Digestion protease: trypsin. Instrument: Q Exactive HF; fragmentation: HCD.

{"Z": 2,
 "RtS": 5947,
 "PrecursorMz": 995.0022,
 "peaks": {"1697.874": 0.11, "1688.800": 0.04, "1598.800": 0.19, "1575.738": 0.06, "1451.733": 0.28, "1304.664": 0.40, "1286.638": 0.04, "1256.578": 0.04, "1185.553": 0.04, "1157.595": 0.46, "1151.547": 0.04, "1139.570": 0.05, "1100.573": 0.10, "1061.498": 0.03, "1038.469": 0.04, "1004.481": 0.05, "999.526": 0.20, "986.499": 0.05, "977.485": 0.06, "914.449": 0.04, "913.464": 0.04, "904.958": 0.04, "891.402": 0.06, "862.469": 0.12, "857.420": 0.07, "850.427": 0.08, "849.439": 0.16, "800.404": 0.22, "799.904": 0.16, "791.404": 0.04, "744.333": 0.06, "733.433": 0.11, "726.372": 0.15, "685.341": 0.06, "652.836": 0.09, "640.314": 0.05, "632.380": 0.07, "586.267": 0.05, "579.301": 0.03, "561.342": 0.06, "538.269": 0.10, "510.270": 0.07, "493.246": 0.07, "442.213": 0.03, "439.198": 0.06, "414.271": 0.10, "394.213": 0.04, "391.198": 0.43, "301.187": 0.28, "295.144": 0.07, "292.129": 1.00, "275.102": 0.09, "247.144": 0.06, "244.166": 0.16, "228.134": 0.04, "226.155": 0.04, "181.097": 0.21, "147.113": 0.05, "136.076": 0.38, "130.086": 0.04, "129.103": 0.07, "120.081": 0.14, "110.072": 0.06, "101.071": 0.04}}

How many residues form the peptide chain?
17 residues.

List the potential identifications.
YQVFFFGTHETAFLGPK 0.99

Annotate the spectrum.
101.07: Q immonium
110.07: H immonium
120.08: F immonium
129.10: y1-H2O
130.09: y1-NH3
136.08: Y immonium
147.11: y1
226.16: y2-H2O
228.13: internal-QV
244.17: y2
247.14: internal-VF
275.10: b2-NH3
292.13: b2
295.14: internal-FF
301.19: y3
391.20: b3
394.21: internal-VFF
414.27: y4
442.21: internal-FFF
510.27: a4
538.27: b4
561.34: y5
579.30: y11++
632.38: y6
652.84: y12++
685.34: b5
726.37: y13++
799.90: y14++
800.40: y14++ isotope
849.44: y15++
862.47: y8
904.96: y16-NH3++
913.46: y16++
999.53: y9
1100.57: y10
1157.60: y11
1256.58: b10
1304.66: y12
1451.73: y13
1575.74: b13
1598.80: y14
1688.80: b14
1697.87: y15

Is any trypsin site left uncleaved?
The peptide contains none.

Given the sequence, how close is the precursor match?
The calculated m/z comes out at 994.9989, for an error of +3.3 ppm.

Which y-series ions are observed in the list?
y1, y2, y3, y4, y5, y6, y8, y9, y10, y11, y12, y13, y14, y15 and y16.